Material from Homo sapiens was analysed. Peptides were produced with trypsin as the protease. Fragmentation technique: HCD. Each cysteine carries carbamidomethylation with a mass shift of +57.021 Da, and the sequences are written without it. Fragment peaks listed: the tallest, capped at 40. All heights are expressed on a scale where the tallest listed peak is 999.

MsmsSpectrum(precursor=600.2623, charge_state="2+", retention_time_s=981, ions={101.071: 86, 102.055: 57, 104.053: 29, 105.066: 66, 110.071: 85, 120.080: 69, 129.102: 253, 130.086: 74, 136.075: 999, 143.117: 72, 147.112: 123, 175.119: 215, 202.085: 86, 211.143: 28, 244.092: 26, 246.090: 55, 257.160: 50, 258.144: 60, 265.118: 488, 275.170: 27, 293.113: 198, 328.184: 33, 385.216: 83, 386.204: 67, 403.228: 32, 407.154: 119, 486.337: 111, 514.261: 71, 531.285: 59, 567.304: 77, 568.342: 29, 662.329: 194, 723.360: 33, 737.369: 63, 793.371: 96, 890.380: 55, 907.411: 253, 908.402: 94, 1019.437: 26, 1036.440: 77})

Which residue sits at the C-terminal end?
K, that is, lysine.

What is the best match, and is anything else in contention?
YENMMQQQK [very high]

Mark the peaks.
136.075 = imm. Y, 265.118 = a2, 907.411 = y7, 129.102 = y1-H2O, 293.113 = b2, 662.329 = y5, 147.112 = y1, 407.154 = b3, 793.371 = y6, 101.071 = imm. Q, 385.216 = y3-H2O, 1036.440 = y8, 130.086 = y1-NH3, 514.261 = y4-NH3, 386.204 = y3-NH3, 258.144 = y2-NH3, 531.285 = y4, 102.055 = imm. E, 890.380 = y7-NH3, 246.090 = internal NM, 257.160 = y2-H2O, 403.228 = y3, 104.053 = imm. M, 275.170 = y2, 244.092 = internal EN, 1019.437 = y8-NH3

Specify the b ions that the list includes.
b2 and b3.

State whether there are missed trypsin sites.
Missed sites: 0.

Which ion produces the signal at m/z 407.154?
mz=407.154; ion=b3; description=the first 3 residues (YEN), charge 1+

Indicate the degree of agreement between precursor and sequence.
The calculated m/z is 600.2628, so the error is -0.9 ppm.